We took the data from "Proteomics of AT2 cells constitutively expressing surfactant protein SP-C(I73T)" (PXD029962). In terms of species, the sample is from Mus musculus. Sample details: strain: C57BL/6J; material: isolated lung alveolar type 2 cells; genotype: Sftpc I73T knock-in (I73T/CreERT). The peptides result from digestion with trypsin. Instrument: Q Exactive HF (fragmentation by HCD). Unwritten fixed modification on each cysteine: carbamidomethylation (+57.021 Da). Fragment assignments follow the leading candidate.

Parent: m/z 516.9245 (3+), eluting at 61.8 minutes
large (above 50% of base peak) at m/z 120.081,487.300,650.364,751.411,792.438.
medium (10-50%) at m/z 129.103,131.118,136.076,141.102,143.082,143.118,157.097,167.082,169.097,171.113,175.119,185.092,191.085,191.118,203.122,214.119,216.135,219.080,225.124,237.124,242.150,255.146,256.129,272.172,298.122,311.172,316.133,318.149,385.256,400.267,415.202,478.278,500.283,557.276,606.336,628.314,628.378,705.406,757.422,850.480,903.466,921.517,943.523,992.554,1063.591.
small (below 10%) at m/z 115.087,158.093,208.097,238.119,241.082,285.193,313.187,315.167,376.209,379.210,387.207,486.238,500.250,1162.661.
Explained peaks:
175.119,y1
272.172,y2
385.256,y3
500.283,y4
628.378,y5
757.422,y6
379.210,y6 2+
943.523,y8
158.093,y1-NH3
255.146,y2-NH3
191.118,a2
120.081,immonium F
Leading candidate: AFEEESVEKDIPR
Certainty: high, 99%
PTMs: none
Precursor error: +3.2 ppm
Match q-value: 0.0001
Protein match: Chitinase-like protein 3 (Chil3, O35744)
Organism: Mus musculus
Neutral mass: 1547.752 Da
Residues whose order the peaks leave open: A1-E5, S6-V7
Likely interfering peptide: APSMVAAAVTYSKPR, 3+, precursor 516.95. Ions: b2 169.097, b3 256.129, y3 400.267, b5 486.238, y4 487.300, b6 557.276, b7 628.314, y5 650.364, y6 751.411, y7 850.480, y8 921.517, y9 992.554, y10 1063.591, y11 1162.661